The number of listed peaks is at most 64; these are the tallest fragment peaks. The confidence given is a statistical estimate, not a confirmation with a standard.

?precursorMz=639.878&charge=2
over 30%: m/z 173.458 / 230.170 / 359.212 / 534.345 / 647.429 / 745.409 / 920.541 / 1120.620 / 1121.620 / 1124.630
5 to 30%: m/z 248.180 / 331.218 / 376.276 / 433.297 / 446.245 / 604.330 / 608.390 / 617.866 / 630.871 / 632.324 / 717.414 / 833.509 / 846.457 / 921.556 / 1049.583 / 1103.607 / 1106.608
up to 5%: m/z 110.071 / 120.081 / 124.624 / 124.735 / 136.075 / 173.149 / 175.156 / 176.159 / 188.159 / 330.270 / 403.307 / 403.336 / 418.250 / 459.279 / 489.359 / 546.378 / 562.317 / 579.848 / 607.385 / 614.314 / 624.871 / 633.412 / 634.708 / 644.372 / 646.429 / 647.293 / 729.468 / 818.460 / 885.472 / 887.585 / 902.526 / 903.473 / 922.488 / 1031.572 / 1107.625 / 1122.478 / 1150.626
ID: [+229.1629]-ESWLTGK[+229.1629]
How sure: 99%
Modified residues: a TMT 6/10/11-plex tag on the N-terminus and a TMT 6/10/11-plex tag on K7 | Elemental formula: C53[13C]8H97N11[15N]2O16 | Bonds covered: 6 of 6 | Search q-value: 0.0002 | Protein match: Ras GTPase-activating-like protein IQGAP2 (IQGAP2, Q13576) | Protein's organism: Homo sapiens | Measured neutral mass: 1277.741 Da
Peak assignments: 230.170 cleaved tag | 331.218 a1 | 359.212 b1 | 376.276 y1 | 418.250 a2 | 433.297 y2 | 446.245 b2 | 534.345 y3 | 604.330 a3 | 614.314 b3-H2O | 630.871 p-H2O++ | 632.324 b3 | 647.429 y4 | 717.414 a4 | 745.409 b4 | 818.460 a5 | 833.509 y5 | 846.457 b5 | 885.472 b6-H2O | 902.526 y6-H2O | 903.473 b6 | 920.541 y6

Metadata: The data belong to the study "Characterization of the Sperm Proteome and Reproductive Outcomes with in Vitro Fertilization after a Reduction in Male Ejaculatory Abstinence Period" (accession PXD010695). The biological source of the sample is Homo sapiens. Recorded for this sample: material: sperm from semen; clinical group: normal. Proteins were proteolysed with trypsin. Which instrument and fragmentation? Orbitrap Fusion and HCD.